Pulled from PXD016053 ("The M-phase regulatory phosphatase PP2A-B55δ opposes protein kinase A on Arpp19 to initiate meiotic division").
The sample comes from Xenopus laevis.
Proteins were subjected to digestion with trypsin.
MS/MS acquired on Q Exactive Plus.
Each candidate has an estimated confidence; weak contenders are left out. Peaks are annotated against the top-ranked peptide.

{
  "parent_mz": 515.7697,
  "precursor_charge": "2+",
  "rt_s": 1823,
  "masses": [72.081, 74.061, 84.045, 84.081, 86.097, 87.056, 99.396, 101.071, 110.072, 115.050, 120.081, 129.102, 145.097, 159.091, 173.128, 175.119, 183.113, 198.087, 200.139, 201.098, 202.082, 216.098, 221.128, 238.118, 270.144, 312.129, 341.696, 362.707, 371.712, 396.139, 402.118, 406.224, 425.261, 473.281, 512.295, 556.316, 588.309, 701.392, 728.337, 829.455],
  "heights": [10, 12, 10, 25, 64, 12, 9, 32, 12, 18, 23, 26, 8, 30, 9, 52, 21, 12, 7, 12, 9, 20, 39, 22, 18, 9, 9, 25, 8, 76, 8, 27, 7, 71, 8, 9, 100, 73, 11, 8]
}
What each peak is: y(1) +R (175.119) | y(4) +GLQ (473.281) | y(5) +D (588.309) | y(6) +L (701.392) | y(7) +Q (829.455) | b(2) +GG (115.050) | b(3) +S (202.082) | y(7)-H2O++ (406.224) | b(4)-H2O (312.129) | a(2) (87.056) | SQ-H2O internal (198.087) | SQ internal (216.098) | imm Q-NH3 (84.045) | imm L/I (86.097) | imm Q (101.071)
Likeliest peptide: GGSQLDGLQR [0.99]
Intensity explained: 54%; Bond coverage: 6 of 9; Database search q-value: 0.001; Order taken from the database: G7-Q9